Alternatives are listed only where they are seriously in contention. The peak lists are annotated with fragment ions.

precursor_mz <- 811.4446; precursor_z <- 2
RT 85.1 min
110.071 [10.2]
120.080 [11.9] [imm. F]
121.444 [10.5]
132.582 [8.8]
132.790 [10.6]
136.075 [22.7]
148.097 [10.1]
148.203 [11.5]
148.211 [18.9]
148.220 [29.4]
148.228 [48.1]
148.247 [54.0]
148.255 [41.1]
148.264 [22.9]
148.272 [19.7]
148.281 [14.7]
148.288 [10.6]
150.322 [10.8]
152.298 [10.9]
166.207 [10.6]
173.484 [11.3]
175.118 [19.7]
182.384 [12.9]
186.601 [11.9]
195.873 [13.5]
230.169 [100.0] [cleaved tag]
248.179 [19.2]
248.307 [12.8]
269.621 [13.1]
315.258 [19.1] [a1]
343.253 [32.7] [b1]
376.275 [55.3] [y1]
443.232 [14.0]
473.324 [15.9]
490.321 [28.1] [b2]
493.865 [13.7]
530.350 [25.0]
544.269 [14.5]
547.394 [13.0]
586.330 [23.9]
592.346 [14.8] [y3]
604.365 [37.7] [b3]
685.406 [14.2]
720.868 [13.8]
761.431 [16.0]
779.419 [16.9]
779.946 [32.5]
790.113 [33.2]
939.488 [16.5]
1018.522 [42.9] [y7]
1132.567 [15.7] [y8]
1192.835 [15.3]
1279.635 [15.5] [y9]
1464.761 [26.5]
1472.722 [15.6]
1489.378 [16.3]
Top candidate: [TMT6plex]-LFNPAEESEK[TMT6plex], probability 98%
Intensity explained: 31%; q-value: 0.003; Species: Felis catus; Measured neutral mass: 1620.875 Da

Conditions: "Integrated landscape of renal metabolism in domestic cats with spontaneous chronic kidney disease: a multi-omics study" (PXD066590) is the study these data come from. Sampled organism(s): Felis catus. Sample conditions: material: kidney cortex. Enzyme: trypsin. MS/MS acquired on Orbitrap Fusion Lumos.